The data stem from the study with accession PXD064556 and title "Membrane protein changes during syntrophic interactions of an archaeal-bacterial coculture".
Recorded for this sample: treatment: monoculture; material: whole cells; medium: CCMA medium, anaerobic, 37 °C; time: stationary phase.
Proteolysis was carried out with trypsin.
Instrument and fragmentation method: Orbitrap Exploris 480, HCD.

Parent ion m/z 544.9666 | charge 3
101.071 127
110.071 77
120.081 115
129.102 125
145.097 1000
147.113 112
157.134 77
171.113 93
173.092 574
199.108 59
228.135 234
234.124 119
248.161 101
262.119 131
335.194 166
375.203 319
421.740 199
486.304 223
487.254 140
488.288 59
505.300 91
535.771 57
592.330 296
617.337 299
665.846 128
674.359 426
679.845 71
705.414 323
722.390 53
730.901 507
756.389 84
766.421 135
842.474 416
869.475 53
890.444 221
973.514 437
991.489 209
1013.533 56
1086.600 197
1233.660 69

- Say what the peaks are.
  110.071  imm H
120.081  imm F
129.102  y1-H2O
145.097  a2
147.113  y1
171.113  GI internal
173.092  b2
228.135  LN internal
234.124  NF-CO internal
248.161  y2
262.119  NF internal
335.194  y3
375.203  LNF internal
421.740  y8++
488.288  LNFL internal
505.300  y5
592.330  y6
617.337  y11++
665.846  y12-NH3++
674.359  y12++
705.414  y7
722.390  y13-NH3++
730.901  y13++
766.421  y14++
842.474  y8
973.514  y9
1086.600  y10
1233.660  y11

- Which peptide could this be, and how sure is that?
  TALNFLMHLSGISTK
Conf.: near certain, 99%
Not ruled out: nothing close